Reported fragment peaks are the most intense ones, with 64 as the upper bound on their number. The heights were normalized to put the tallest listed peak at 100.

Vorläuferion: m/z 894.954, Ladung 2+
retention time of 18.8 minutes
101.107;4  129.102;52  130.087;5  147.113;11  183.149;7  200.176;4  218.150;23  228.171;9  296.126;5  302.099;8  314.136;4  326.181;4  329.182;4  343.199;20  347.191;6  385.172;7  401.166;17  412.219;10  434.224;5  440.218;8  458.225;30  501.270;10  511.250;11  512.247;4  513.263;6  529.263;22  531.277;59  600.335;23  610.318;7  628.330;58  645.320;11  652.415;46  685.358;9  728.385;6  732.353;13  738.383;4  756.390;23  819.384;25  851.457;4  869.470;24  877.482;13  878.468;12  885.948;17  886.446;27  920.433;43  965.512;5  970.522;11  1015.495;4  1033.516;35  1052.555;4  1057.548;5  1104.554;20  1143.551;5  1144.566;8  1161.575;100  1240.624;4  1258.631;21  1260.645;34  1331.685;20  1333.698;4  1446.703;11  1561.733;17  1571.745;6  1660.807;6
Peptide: KVDDAVGALTSSNPSEAK - 99%
Chemical formula: C74H125N21O30
Theoretical neutral mass: 1787.8901 Da
Explained intensity: 87%
Bond coverage: 17 of 17
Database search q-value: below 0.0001
Precursor neutral mass: 1787.893 Da
Order not fixed by the main ion series: none
What each peak is:
101.107 a1
129.102 y1-H2O
130.087 y1-NH3
147.113 y1
200.176 a2
218.150 y2
228.171 b2
296.126 PSE-H2O internal
302.099 DDA internal
314.136 PSE internal
329.182 y3-H2O
343.199 b3
347.191 y3
385.172 PSEA internal
401.166 VDDA internal
434.224 y4
440.218 b4-H2O
458.225 b4
501.270 a5
511.250 b5-H2O
513.263 y5-H2O
529.263 b5
531.277 y5
600.335 a6
610.318 b6-H2O
628.330 b6
645.320 y6
685.358 b7
732.353 y7
738.383 b8-H2O
756.390 b8
819.384 y8
851.457 b9-H2O
869.470 b9
885.948 parent-H2O²⁺
886.446 parent-NH3²⁺
920.433 y9
970.522 b10
1033.516 y10
1057.548 b11
1104.554 y11
1161.575 y12
1240.624 b13-H2O
1258.631 b13
1260.645 y13
1331.685 y14
1446.703 y15
1561.733 y16
1571.745 b16
1660.807 y17

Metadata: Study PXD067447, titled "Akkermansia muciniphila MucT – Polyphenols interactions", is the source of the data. This sample is of Akkermansia muciniphila ATCC BAA-835 origin. Sample conditions: strain: MucT (ATCC BAA-835); material: cells; medium: basal medium; treatment: vehicle control; time: 21 h. Cleavage enzyme: trypsin. Setup: Orbitrap Exploris 480, HCD.